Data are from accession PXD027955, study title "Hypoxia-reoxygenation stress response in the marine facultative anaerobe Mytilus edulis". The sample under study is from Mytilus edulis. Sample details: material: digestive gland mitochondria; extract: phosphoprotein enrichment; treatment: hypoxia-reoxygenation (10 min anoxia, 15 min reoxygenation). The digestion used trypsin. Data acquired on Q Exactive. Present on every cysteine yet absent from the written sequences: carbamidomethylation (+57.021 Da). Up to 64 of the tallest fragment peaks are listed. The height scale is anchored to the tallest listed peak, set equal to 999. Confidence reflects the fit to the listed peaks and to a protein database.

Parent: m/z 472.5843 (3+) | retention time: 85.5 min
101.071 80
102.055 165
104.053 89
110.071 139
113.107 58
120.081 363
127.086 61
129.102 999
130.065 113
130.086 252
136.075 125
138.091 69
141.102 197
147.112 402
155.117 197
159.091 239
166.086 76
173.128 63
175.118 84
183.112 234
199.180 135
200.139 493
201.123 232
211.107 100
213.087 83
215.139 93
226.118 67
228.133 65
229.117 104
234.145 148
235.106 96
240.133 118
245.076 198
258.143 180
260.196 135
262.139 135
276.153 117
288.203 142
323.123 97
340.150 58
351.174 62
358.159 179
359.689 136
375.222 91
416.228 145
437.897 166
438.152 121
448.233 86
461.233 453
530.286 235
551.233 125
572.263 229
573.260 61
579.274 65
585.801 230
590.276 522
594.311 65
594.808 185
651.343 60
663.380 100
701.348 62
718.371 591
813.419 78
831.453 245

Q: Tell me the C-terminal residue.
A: K (lysine).

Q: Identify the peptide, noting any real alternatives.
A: NLEDLIKEGQEK
Confidence: almost certain, 99%
Also possible: none

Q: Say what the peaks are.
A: y1+ (147.112), y2+ (276.153), y4+ (461.233), y5+ (590.276), y6+ (718.371), y6++ (359.689), y7+ (831.453), y7++ (416.228), y9++ (530.286), y10++ (594.808), y11++ (651.343), b2+ (228.133), y1-H2O+ (129.102), y1-NH3+ (130.086), y2-H2O+ (258.143), y5-H2O+ (572.263), y6-NH3+ (701.348), y6-NH3++ (351.174), y10-H2O++ (585.801), b2-NH3+ (211.107), b3-NH3+ (340.150), a2+ (200.139), internal-DL-CO (201.123), internal-DL (229.117), internal-ED (245.076), internal-LED (358.159), immonium Q (101.071), immonium E (102.055)

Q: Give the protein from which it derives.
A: Large ribosomal subunit protein P2 (MEDL_43141, A0A8S3T991), residues 407 to 418.

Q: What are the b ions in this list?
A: b2.

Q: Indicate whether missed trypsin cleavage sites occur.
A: 1 found, after K7.

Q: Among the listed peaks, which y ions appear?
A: y1, y2, y4, y5, y6, y7, y9, y10 and y11.